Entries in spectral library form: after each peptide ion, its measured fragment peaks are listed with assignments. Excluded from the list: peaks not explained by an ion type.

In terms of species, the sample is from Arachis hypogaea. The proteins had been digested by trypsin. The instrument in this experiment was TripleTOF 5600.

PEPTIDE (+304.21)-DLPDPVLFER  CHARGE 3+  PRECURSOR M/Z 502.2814
* 158.092 -- 23 [y1-NH3]
* 169.131 -- 173 [int. PV-CO]
* 175.118 -- 152 [y1]
* 185.091 -- 63 [int. PD-CO]
* 197.127 -- 120 [int. PV]
* 213.086 -- 170 [int. PD]
* 226.118 -- 13 [y3++]
* 233.164 -- 43 [int. LF-CO]
* 249.122 -- 50 [int. FE-CO]
* 261.160 -- 14 [int. LF]
* 277.115 -- 35 [int. FE]
* 287.135 -- 62 [y2-NH3]
* 304.156 -- 34 [y2]
* 305.213 -- 29 [whole tag]
* 310.210 -- 47 [int. PVL]
* 420.237 -- 999 [b1]
* 434.209 -- 55 [y3-NH3]
* 451.229 -- 121 [y3]
* 505.336 -- 57 [a2]
* 533.317 -- 228 [b2]
* 547.292 -- 19 [y4-NH3]
* 564.313 -- 387 [y4]
* 663.370 -- 57 [y5]
* 743.421 -- 31 [y6-NH3]
* 745.403 -- 189 [b4]
* 760.436 -- 31 [y6]
* 842.452 -- 33 [b5]
* 875.478 -- 37 [y7]
* 941.513 -- 12 [b6]
* 972.518 -- 22 [y8]
Assignment confidence: almost certain

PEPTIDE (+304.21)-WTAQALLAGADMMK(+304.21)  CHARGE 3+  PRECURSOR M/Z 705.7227
* 104.051 -- 79 [immonium M]
* 301.151 -- 74 [int. TAQ]
* 315.132 -- 83 [int. AGAD]
* 463.293 -- 93 [a1]
* 491.289 -- 381 [b1]
* 574.328 -- 144 [b2-H2O]
* 582.360 -- 284 [y2]
* 592.342 -- 136 [b2]
* 645.365 -- 105 [b3-H2O]
* 663.380 -- 127 [b3]
* 713.407 -- 144 [y3]
* 763.445 -- 113 [a4]
* 791.447 -- 418 [b4]
* 828.432 -- 175 [y4]
* 844.462 -- 79 [b5-H2O]
* 862.465 -- 999 [b5]
* 956.473 -- 140 [y6]
* 957.530 -- 74 [b6-H2O]
* 975.563 -- 331 [b6]
* 1027.516 -- 170 [y7]
* 1088.632 -- 65 [b7]
Assignment confidence: almost certain